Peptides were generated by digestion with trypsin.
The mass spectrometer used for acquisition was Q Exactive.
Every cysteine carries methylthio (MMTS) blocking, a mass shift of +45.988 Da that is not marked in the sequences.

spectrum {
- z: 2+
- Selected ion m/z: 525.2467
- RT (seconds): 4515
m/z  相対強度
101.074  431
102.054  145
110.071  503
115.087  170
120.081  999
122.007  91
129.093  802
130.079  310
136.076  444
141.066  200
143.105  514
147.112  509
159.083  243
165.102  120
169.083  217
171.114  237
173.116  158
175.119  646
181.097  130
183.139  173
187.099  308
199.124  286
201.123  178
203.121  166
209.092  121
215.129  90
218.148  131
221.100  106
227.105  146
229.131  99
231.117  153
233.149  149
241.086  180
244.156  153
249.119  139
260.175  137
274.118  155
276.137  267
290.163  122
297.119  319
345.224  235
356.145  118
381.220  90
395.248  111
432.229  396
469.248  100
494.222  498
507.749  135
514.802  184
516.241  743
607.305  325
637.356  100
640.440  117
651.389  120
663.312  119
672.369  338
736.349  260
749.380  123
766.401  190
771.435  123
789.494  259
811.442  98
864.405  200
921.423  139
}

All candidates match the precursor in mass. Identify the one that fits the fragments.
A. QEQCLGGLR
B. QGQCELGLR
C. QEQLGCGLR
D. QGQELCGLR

The peptide is QGQELCGLR (D). The counts of b and y ions that match are 3 for A, 5 for B, 4 for C and 7 for D.

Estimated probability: 99%
Fragment assignments: {"Imm-E": 102.054, "y1": 175.119, "b3-NH3": 297.119, "y3": 345.224, "y4": 494.222, "parent-H2O^2+": 516.241, "y5": 607.305, "y6": 736.349, "y7": 864.405, "y8": 921.423}